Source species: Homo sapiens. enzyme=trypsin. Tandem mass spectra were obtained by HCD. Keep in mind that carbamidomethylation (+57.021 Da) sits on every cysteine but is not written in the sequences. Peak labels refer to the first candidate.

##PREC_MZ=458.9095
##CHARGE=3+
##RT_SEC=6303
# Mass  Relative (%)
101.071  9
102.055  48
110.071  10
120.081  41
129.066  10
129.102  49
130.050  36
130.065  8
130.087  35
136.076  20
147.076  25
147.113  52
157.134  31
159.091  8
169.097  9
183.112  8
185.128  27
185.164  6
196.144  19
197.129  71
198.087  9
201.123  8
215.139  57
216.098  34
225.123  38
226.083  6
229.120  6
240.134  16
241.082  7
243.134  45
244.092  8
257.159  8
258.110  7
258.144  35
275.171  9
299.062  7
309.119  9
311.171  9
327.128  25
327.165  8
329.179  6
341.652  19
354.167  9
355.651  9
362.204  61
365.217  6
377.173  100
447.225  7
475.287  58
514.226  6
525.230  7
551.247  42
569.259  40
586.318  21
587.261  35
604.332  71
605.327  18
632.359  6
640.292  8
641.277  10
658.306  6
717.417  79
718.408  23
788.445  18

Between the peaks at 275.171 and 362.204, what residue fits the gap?
With a residue mass of 87.032, serine (S) matches the gap of 87.033.

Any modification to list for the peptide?
The answer is no.

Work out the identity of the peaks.
y1+ +K = 147.11 | y2+ +Q = 275.17 | y3+ +S = 362.20 | y4+ +L = 475.29 | y5+ +E = 604.33 | y6+ +L = 717.42 | y7+ +A = 788.45 | b2+ +EL = 243.13 | b5+ +ENT = 587.26 | b6+ +A = 658.31 | y1-H2O+ = 129.10 | y1-NH3+ = 130.09 | y2-H2O+ = 257.16 | y2-NH3+ = 258.14 | y5-H2O+ = 586.32 | b2-H2O+ = 225.12 | b3-H2O+ = 354.17 | b5-H2O+ = 569.26 | b6-H2O+ = 640.29 | b6-NH3+ = 641.28 | a1+ = 102.06 | a2+ = 215.14 | int. AL-CO = 157.13 | int. LS-H2O = 183.11 | int. AL = 185.13 | int. NT-H2O = 198.09 | int. LS = 201.12 | int. NT = 216.10 | int. EN-H2O = 226.08 | int. EN = 244.09 | int. LSQ-H2O = 311.17 | int. LSQ = 329.18 | imm. Q = 101.07

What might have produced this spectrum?
ELENTALELSQK
P(correct): 99%
Other candidates: none in contention